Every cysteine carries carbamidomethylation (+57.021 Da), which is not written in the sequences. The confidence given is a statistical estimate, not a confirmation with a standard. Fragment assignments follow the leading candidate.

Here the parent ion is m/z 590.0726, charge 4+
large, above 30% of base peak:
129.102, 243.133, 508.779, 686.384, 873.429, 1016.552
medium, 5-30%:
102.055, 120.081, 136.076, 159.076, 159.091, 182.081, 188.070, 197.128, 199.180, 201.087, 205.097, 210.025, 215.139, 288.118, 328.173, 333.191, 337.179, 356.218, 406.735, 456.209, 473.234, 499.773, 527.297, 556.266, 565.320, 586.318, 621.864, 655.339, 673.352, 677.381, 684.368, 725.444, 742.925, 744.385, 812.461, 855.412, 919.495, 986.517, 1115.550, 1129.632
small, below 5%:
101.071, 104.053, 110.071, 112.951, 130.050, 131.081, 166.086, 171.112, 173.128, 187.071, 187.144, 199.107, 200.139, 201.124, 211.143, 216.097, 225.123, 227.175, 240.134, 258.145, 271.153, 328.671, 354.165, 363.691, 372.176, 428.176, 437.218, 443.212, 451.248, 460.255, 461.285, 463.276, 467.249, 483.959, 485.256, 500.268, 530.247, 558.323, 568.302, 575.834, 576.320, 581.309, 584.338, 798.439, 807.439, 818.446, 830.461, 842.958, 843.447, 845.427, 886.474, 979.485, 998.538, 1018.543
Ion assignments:
y1 +W: 205.097
y2 +K: 333.191
y3 +K: 461.285
y6 +NDK: 818.446
y7 +T: 919.495
y7++: 460.255
y8 +P: 1016.552
y8++: 508.779
y9 +L: 1129.632
y9++: 565.320
y10++ +L: 621.864
y11++ +E: 686.384
y12++ +I: 742.925
y13++ +E: 807.439
y14++ +A: 842.958
y15++ +S: 886.474
b2 +KE: 258.145
b4 +SQ: 473.234
b5 +I: 586.318
b6 +S: 673.352
b6++: 337.179
b7 +A: 744.385
b8 +E: 873.429
b8++: 437.218
b9 +I: 986.517
b10 +E: 1115.550
y7-H2O++: 451.248
y8-H2O: 998.538
y8-H2O++: 499.773
y8-NH3++: 500.268
y11-H2O++: 677.381
y13-H2O++: 798.439
b2-H2O: 240.134
b4-NH3: 456.209
b5-H2O: 568.302
b6-H2O: 655.339
b6-H2O++: 328.173
b6-NH3++: 328.671
b7-H2O++: 363.691
b8-H2O: 855.412
a5: 558.323
int SA-CO: 131.081
int SA: 159.076
int PT-CO: 171.112
int IS-CO: 173.128
int PT: 199.107
int LL-CO: 199.180
int AE: 201.087
int IS: 201.124
int LP: 211.143
int EI-CO: 215.139
int SQ: 216.097
int EI-H2O: 225.123
int LL: 227.175
int EI: 243.133
int SAE: 288.118
int EIE-H2O: 354.165
int IEL: 356.218
int EIE: 372.176
int PTND: 428.176
int AEIE: 443.212
int EIEL: 485.256
int PTNDKK: 684.368
imm(Q): 101.071
imm(E): 102.055
imm(W): 159.091
Proposed peptide: KESQISAEIELLPTNDKKKW (99%)
Mods: none
Chemical formula: C105H173N27O34
Bonds covered: 15 of 19
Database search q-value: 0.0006
Source protein: AP-2 complex subunit mu (AP2M1, Q96CW1)
Position in protein: 362-381
Stretches of unproven order: K1-E2, S3-Q4, N15-K17

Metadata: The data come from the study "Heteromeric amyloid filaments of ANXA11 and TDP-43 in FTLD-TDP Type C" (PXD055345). Sample organism: Homo sapiens. Experimental condition: material: prefrontal cortex, sarkosyl-insoluble filament extract; clinical group: FTLD-TDP type C; extract: sarkosyl-insoluble, chymotrypsin digest; fraction: 4. The digestion used chymotrypsin. Mass spectrometer: Q Exactive Plus. Fragmentation method: HCD.